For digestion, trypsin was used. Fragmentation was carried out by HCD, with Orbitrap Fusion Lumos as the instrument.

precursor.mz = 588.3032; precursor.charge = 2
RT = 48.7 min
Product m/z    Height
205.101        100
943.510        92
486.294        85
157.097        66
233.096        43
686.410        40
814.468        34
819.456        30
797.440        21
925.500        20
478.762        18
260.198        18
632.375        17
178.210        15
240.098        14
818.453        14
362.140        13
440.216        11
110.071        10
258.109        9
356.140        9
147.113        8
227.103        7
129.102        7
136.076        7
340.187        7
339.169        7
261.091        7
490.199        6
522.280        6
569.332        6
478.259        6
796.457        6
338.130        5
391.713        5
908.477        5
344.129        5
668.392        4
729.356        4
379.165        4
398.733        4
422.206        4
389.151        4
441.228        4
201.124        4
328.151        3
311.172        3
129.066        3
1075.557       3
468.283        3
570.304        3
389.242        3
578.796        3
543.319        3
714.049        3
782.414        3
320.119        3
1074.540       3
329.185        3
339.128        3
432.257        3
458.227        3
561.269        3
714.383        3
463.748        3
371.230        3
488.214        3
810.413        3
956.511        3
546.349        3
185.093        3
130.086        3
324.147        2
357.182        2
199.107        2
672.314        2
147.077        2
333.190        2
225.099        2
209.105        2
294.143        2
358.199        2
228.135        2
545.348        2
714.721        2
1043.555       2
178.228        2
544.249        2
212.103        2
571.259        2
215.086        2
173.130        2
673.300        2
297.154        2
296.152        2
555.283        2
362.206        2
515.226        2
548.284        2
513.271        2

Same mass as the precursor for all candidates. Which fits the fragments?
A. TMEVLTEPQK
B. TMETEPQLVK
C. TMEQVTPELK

Chosen: C (TMEQVTPELK).

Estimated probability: 99%
Matched peaks: 205.101 [a2]; 943.510 [y8]; 486.294 [y4]; 233.096 [b2]; 686.410 [y6]; 814.468 [y7]; 797.440 [y7-NH3]; 925.500 [y8-H2O]; 260.198 [y2]; 240.098 [internal EQ-H2O]; 362.140 [b3]; 258.109 [internal EQ]; 147.113 [y1]; 227.103 [internal PE]; 129.102 [y1-H2O]; 340.187 [internal PEL]; 261.091 [internal ME]; 490.199 [b4]; 569.332 [y5-H2O]; 796.457 [y7-H2O]; 344.129 [b3-H2O]; 668.392 [y6-H2O]; 398.733 [y7-H2O(2+)]; 389.151 [internal MEQ]; 201.124 [internal VT]; 328.151 [internal TPE]; 311.172 [internal QVT-H2O]; 468.283 [y4-H2O]; 389.242 [y3]; 329.185 [internal QVT]; 458.227 [internal EQVT]; 463.748 [y8-NH3(2+)]; 371.230 [y3-H2O]; 130.086 [y1-NH3]; 199.107 [internal TP]; 228.135 [internal QV]; 571.259 [b5-H2O]; 215.086 [b2-H2O]; 173.130 [internal VT-CO]